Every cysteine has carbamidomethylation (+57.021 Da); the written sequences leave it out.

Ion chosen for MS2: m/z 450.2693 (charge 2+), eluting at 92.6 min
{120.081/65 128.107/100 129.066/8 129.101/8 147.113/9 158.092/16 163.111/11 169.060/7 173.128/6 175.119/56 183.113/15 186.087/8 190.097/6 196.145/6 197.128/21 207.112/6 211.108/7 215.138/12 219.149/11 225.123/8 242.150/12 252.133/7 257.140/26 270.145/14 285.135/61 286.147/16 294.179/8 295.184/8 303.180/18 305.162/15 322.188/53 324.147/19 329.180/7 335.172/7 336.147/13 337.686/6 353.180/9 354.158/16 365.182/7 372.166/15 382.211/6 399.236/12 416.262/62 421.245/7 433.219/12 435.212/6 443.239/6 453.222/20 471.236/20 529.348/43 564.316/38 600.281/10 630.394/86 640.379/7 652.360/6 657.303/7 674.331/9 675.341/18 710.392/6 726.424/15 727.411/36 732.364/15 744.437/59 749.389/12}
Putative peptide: IQEILQR, about even, 45% / LQELLQR, about even, 45%
The I/L forms fit the peaks equally well.
Fragment matches under the best match:
m/z 175.119: y1
m/z 303.180: y2
m/z 416.262: y3
m/z 529.348: y4
m/z 242.150: b2
m/z 158.092: y1-NH3
m/z 286.147: y2-NH3
m/z 399.236: y3-NH3
m/z 640.379: y5-H2O
m/z 225.123: b2-NH3
m/z 353.180: b3-H2O

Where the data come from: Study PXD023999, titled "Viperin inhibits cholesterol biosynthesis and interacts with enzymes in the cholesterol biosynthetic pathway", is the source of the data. Derived from Homo sapiens. Experimental condition: strain: HEK293T; material: cells; genotype: 3x-FLAG-viperin overexpression; treatment: anti-FLAG pull-down; extract: anti-FLAG immunoprecipitation. Proteolysis: trypsin. How were the spectra acquired? On Orbitrap Fusion, using HCD.